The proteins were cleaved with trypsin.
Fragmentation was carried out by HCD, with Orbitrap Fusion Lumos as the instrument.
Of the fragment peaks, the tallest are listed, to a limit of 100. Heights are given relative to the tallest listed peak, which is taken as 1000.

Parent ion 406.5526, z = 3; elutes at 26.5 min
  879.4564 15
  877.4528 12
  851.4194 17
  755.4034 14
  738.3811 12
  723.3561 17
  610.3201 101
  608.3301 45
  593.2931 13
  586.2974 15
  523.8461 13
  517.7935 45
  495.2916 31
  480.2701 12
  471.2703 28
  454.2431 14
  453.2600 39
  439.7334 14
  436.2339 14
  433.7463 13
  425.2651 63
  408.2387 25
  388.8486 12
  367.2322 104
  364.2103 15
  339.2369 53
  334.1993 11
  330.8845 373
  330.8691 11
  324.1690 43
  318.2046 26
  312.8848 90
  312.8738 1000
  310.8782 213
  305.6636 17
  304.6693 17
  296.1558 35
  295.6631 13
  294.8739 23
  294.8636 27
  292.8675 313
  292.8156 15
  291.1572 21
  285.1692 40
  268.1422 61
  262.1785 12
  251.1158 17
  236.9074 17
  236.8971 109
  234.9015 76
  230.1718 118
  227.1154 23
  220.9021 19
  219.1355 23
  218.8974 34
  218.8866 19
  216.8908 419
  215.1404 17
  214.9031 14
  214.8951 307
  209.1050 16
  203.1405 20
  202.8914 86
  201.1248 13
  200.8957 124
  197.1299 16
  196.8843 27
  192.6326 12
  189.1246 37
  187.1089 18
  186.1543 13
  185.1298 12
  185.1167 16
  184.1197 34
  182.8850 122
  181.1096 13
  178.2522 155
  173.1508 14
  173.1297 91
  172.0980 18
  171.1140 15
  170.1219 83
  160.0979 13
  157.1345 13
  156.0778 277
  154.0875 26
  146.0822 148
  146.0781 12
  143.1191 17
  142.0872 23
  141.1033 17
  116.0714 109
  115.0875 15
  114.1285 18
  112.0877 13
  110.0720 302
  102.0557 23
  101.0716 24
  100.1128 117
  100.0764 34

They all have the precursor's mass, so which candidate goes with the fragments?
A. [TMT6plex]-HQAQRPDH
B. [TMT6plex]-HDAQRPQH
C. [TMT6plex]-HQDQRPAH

C: [TMT6plex]-HQDQRPAH. The b and y ion matches total 6 for A, 4 for B and 14 for C.

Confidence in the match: confident
Peak identities: 101.0716 (Imm-Q), 110.0720 (Imm-H), 112.0877 (Imm-R-NH3), 156.0778 (y1), 184.1197 (b1(2+)), 209.1050 (y2-H2O), 227.1154 (y2), 230.1718 (tag ion), 296.1558 (y5-NH3(2+)), 304.6693 (y5(2+)), 305.6636 (b3(2+)), 324.1690 (y3), 339.2369 (a1), 367.2322 (b1), 480.2701 (y4), 495.2916 (b2), 593.2931 (b3-NH3), 608.3301 (y5), 610.3201 (b3), 723.3561 (y6), 738.3811 (b4), 851.4194 (y7), 877.4528 (b5-NH3)